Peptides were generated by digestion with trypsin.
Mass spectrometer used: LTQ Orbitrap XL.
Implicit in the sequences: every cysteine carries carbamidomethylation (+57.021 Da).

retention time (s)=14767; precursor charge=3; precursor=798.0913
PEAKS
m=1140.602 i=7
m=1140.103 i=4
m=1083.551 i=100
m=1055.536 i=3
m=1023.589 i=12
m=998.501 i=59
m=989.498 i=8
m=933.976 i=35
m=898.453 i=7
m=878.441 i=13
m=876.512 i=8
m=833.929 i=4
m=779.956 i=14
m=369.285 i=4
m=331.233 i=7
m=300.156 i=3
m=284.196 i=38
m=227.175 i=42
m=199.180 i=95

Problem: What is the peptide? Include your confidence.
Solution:
* LLGIEAEEQEEKFGFLLDALK (almost certain, 99%)

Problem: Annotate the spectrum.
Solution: 1083.551 [y19^2], 199.180 [a2], 998.501 [y17^2], 227.175 [b2], 284.196 [b3], 933.976 [y16^2], 1023.589 [y9], 989.498 [y17-H2O^2], 876.512 [y8], 331.233 [y3], 898.453 [y15^2], 1140.602 [y20^2+i], 833.929 [y14^2], 1140.103 [y20^2], 300.156 [int. GIE]

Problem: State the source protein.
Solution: Aspartate--tRNA(Asp/Asn) ligase (aspS, Q88NJ4), residues 503 to 523.